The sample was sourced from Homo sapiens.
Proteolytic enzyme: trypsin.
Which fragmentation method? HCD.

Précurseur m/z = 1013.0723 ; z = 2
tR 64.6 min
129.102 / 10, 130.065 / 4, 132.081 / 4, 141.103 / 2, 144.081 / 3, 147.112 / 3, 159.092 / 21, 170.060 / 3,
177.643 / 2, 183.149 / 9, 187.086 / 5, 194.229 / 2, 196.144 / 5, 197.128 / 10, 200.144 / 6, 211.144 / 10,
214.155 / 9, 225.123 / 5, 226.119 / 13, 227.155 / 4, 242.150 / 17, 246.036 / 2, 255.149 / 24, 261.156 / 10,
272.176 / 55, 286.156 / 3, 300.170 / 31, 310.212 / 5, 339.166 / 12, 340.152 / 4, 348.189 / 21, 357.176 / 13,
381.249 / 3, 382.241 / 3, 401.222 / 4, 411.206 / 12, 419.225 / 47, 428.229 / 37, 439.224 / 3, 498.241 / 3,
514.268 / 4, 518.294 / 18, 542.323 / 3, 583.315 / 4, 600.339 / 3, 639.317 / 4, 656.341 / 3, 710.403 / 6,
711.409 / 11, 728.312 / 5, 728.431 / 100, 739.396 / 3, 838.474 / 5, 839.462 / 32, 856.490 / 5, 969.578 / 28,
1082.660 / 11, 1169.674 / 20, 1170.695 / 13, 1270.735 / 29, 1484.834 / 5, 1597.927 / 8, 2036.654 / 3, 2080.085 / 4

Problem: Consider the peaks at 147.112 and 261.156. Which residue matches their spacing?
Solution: The two peaks differ by 114.044; this matches asparagine (N), residue mass 114.043.

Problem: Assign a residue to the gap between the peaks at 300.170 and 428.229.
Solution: The step is 128.059; glutamine (Q) has residue mass 128.059 and matches it.

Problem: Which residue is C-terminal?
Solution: Residue: lysine (K).

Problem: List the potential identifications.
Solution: WIQIDVTSLLQPLVASNK [firm]

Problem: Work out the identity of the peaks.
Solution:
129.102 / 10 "y(1)-H2O", 130.065 / 4 "none", 132.081 / 4 "none", 141.103 / 2 "none", 144.081 / 3 "none", 147.112 / 3 "y(1)", 159.092 / 21 "immonium W", 170.060 / 3 "none",
177.643 / 2 "none", 183.149 / 9 "internal-PL-CO", 187.086 / 5 "none", 194.229 / 2 "none", 196.144 / 5 "none", 197.128 / 10 "none", 200.144 / 6 "none", 211.144 / 10 "internal-PL",
214.155 / 9 "internal-IQ-CO", 225.123 / 5 "none", 226.119 / 13 "internal-QP", 227.155 / 4 "none", 242.150 / 17 "internal-IQ", 246.036 / 2 "none", 255.149 / 24 "none", 261.156 / 10 "y(2)",
272.176 / 55 "a(2)", 286.156 / 3 "none", 300.170 / 31 "b(2)", 310.212 / 5 "internal-PLV", 339.166 / 12 "none", 340.152 / 4 "none", 348.189 / 21 "y(3)", 357.176 / 13 "internal-QID",
381.249 / 3 "internal-PLVA", 382.241 / 3 "none", 401.222 / 4 "none", 411.206 / 12 "b(3)-NH3", 419.225 / 47 "y(4)", 428.229 / 37 "b(3)", 439.224 / 3 "none", 498.241 / 3 "none",
514.268 / 4 "none", 518.294 / 18 "y(5)", 542.323 / 3 "none", 583.315 / 4 "none", 600.339 / 3 "none", 639.317 / 4 "b(5)-NH3", 656.341 / 3 "b(5)", 710.403 / 6 "none",
711.409 / 11 "y(7)-NH3", 728.312 / 5 "none", 728.431 / 100 "y(7)", 739.396 / 3 "none", 838.474 / 5 "y(8)-H2O", 839.462 / 32 "y(8)-NH3", 856.490 / 5 "y(8)", 969.578 / 28 "y(9)",
1082.660 / 11 "y(10)", 1169.674 / 20 "none", 1170.695 / 13 "none", 1270.735 / 29 "y(12)", 1484.834 / 5 "y(14)", 1597.927 / 8 "y(15)", 2036.654 / 3 "none", 2080.085 / 4 "none"

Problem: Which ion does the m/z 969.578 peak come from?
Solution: mz=969.578; ion=y(9); description=the last 9 residues (LQPLVASNK), charge 1+